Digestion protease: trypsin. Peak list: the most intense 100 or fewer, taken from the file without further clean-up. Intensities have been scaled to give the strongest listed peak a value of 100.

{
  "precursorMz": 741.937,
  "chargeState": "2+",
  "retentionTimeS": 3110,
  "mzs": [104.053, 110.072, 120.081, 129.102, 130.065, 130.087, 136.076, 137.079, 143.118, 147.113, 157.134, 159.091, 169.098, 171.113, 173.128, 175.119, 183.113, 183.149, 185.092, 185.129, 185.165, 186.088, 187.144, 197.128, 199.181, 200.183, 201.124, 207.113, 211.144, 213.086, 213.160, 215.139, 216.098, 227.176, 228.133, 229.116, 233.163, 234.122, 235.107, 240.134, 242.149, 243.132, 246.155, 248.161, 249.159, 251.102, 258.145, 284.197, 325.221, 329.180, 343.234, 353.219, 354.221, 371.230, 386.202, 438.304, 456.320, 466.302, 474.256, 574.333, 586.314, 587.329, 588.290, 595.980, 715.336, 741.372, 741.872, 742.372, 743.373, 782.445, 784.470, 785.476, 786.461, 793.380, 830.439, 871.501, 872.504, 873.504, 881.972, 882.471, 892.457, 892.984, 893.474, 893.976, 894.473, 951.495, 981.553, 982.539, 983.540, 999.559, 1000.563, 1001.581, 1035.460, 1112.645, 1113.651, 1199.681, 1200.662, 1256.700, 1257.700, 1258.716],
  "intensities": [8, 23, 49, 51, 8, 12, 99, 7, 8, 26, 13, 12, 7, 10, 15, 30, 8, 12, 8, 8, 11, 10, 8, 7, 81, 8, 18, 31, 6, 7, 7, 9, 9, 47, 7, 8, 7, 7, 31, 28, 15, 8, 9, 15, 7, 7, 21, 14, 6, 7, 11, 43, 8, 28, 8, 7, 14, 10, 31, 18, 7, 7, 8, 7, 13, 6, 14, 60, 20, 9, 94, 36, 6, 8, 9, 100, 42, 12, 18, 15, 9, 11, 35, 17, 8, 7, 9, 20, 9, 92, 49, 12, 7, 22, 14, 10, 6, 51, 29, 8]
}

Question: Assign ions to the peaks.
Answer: 143.118 [int(LG-CO)], 157.134 [int(LA-CO)], 171.113 [int(LG)], 173.128 [int(SI-CO)], 175.119 [y1], 183.113 [int(SI-H2O)], 183.149 [int(PI-CO)], 185.092 [int(SP)], 185.129 [int(LA)], 187.144 [int(IT-CO)], 197.128 [int(IT-H2O)], 199.181 [a2], 200.183 [a2 iso1], 201.124 [int(SI)], 211.144 [int(PI)], 215.139 [int(IT)], 216.098 [int(QS)], 227.176 [b2], 228.133 [int(NL)], 240.134 [int(LGS-H2O)], 242.149 [int(IQ)], 246.155 [y2], 258.145 [int(LGS)], 284.197 [b3], 329.180 [int(SIQ)], 343.234 [a4], 353.219 [b4-H2O], 354.221 [b4-H2O iso1], 371.230 [b4], 386.202 [int(GSIQ)], 466.302 [b5-H2O], 574.333 [y5], 784.470 [y7], 785.476 [y7 iso1], 871.501 [y8], 872.504 [y8 iso1], 873.504 [y8 iso2], 981.553 [y9-H2O], 982.539 [y9-NH3], 983.540 [y9-NH3 iso1], 999.559 [y9], 1000.563 [y9 iso1], 1112.645 [y10], 1113.651 [y10 iso1], 1199.681 [y11], 1256.700 [y12], 1257.700 [y12 iso1]

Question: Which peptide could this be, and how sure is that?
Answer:
#1 LLGSIQSPITNLAR (almost certain, 99%)

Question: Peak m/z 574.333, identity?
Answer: m/z 574.333 is identified as y5, representing the last 5 residues (TNLAR), charge 1+.

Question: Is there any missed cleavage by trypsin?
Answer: No, none.